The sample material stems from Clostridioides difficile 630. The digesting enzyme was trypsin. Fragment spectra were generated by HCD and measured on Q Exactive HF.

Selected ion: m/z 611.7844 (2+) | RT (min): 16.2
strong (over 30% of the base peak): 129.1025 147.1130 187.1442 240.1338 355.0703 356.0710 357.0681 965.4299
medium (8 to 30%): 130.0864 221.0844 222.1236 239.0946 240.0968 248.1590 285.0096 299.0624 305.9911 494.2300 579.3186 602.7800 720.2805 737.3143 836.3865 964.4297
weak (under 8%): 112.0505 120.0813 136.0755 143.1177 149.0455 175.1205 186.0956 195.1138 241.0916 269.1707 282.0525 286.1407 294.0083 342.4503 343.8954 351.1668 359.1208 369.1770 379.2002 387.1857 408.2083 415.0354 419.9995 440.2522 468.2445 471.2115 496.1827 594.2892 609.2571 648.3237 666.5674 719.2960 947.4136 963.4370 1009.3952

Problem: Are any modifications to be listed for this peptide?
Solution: No modifications to list.

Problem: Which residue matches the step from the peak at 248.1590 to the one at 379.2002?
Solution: Subtraction gives 131.0412, which matches the residue mass of methionine (M) (131.0405).

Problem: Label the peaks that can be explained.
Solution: 147.1130 = y1, 248.1590 = y2, 379.2002 = y3, 494.2300 = y4, 609.2571 = y5, 737.3143 = y6, 836.3865 = y7, 965.4299 = y8, 387.1857 = b3, 129.1025 = y1-H2O, 130.0864 = y1-NH3, 719.2960 = y6-H2O, 720.2805 = y6-NH3, 947.4136 = y8-H2O, 240.1338 = b2-H2O, 369.1770 = b3-H2O, 468.2445 = b4-H2O, 602.7800 = precursor-H2O^2, 359.1208 = internal QDD

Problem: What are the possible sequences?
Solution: {"EKEVQDDMTK": 0.99}